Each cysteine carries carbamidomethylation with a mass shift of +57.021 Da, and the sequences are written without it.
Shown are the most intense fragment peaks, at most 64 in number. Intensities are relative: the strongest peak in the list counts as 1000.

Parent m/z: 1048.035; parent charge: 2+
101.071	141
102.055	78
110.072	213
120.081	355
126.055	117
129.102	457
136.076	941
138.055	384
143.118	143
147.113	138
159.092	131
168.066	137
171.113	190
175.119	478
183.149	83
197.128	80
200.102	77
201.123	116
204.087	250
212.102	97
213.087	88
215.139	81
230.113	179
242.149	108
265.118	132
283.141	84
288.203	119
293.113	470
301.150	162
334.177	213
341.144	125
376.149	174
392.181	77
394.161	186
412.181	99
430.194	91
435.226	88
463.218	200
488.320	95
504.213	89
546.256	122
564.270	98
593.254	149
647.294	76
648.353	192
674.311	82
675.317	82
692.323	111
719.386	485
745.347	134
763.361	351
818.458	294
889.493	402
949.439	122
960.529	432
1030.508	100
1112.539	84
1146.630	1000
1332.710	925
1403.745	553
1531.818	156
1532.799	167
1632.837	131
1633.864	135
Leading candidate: AVYETQAWVSAAVACTVLR
Confidence in the match: 99%
Formula: C93H147N25O28S
Calculated mass: 2094.0568 Da
Intensity explained: 76%
Observed mass: 2094.055 Da
Stretches of unproven order: A1-V2, V9-S10, T16-V17
Fragment ions: 101.071 -> immonium Q; 102.055 -> immonium E; 136.076 -> immonium Y; 143.118 -> a2; 159.092 -> immonium W; 171.113 -> b2; 175.119 -> y1; 200.102 -> int. QA; 201.123 -> int. TV; 212.102 -> int. TQ-H2O; 230.113 -> int. TQ; 242.149 -> int. AAV; 265.118 -> int. YE-CO; 283.141 -> int. TQA-H2O; 288.203 -> y2; 293.113 -> int. YE; 301.150 -> int. TQA; 334.177 -> b3; 376.149 -> int. YET-H2O; 392.181 -> int. VYE; 394.161 -> int. YET; 430.194 -> int. ETQA; 435.226 -> a4; 463.218 -> b4; 488.320 -> y4; 546.256 -> b5-H2O; 564.270 -> b5; 648.353 -> y5; 674.311 -> b6-H2O; 692.323 -> b6; 719.386 -> y6; 745.347 -> b7-H2O; 763.361 -> b7; 818.458 -> y7; 889.493 -> y8; 949.439 -> b8; 960.529 -> y9; 1030.508 -> b9-H2O; 1146.630 -> y11; 1332.710 -> y12; 1403.745 -> y13; 1531.818 -> y14; 1632.837 -> y15

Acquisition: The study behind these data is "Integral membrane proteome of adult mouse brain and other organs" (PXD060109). The sample is from Mus musculus. The sample: genotype: wild type; material: lung; extract: integral membrane fraction (carbonate-extracted); time: adult. Digestion was done with trypsin.